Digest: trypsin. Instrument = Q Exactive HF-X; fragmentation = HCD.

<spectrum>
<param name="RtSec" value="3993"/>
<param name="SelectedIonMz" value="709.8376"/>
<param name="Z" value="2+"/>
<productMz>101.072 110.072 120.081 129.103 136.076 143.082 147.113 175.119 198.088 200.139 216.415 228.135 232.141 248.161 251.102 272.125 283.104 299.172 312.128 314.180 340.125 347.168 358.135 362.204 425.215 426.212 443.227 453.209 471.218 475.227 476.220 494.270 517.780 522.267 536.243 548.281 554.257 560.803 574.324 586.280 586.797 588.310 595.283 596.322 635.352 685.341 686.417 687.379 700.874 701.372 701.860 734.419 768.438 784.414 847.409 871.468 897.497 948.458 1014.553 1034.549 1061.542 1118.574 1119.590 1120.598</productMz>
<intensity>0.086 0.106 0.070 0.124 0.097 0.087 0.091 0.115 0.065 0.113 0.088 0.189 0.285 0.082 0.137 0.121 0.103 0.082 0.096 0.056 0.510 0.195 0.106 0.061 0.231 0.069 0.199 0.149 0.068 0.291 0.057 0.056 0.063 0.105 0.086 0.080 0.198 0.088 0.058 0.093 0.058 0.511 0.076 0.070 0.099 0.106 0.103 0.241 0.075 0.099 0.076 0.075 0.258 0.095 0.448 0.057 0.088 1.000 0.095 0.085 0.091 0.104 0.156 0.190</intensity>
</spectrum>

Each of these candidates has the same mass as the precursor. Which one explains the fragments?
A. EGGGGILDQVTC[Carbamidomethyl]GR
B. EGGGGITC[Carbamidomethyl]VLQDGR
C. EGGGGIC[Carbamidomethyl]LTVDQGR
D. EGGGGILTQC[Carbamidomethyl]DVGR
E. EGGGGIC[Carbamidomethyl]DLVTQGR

EGGGGITC[Carbamidomethyl]VLQDGR, listed as B.

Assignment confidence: 99%
Peaks accounted for: 101.072 immonium Q, 175.119 y1, 228.135 internal-GGI, 232.141 y2, 283.104 b4-H2O, 340.125 b5-H2O, 347.168 y3, 358.135 b5, 443.227 a6, 453.209 b6-H2O, 471.218 b6, 475.227 y4, 522.267 y9-H2O++, 554.257 b7-H2O, 588.310 y5, 687.379 y6, 847.409 y7, 948.458 y8, 1061.542 y9